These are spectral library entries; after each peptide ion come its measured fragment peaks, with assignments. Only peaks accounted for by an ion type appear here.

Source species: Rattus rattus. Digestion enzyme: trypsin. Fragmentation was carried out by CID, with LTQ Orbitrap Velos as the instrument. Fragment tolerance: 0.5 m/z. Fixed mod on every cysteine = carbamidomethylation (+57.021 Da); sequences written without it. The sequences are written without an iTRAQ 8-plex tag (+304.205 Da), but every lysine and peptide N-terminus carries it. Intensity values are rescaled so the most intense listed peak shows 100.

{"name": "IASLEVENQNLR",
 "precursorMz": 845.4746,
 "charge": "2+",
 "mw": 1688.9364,
 "ms2": [[390.44,12,"a1"],[418.36,50,"b1"],[489.37,20,"b2"],[558.40,13,"b3-H2O"],[576.36,12,"b3"],[644.41,31,"y5"],[645.40,10,"y5 13C"],[671.47,10,"b4-H2O"],[689.49,7,"b4"],[773.48,18,"y6"],[774.47,8,"y6 13C"],[818.60,29,"b5"],[819.60,7,"b5 13C"],[872.55,30,"y7"],[873.59,11,"y7 13C"],[917.64,13,"b6"],[918.61,5,"b6 13C"],[983.56,7,"y8-H2O"],[1001.61,30,"y8"],[1002.61,11,"y8 13C"],[1046.64,15,"b7"],[1047.66,5,"b7 13C"],[1114.63,19,"y9"],[1115.68,12,"y9 13C"],[1201.66,41,"y10"],[1202.64,21,"y10 13C"],[1255.70,6,"y11-NH3"],[1272.64,100,"y11"],[1273.64,49,"y11 13C"],[1385.74,65,"b10-NH3"],[1386.70,33,"b10-NH3 13C"]]}
Confidence in the match: 0.99

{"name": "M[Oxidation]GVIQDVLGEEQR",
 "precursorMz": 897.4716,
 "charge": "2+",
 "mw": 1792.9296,
 "ms2": [[286.20,8,"y2-NH3"],[303.26,100,"y2"],[452.30,12,"b1"],[544.30,10,"y4-NH3"],[608.41,8,"b3"],[618.35,20,"y5"],[731.45,19,"y6"],[732.56,8,"y6 13C"],[830.53,49,"y7"],[849.51,10,"b5"],[945.51,13,"y8"],[964.57,23,"b6"],[965.65,13,"b6 13C"],[1073.60,13,"y9"],[1176.73,10,"b8"],[1177.78,7,"b8 13C"],[1186.66,27,"y10"],[1285.67,7,"y11"],[1342.83,23,"y12"],[1343.76,19,"y12 13C"],[1491.86,12,"b11"]]}
Confidence in the match: 0.99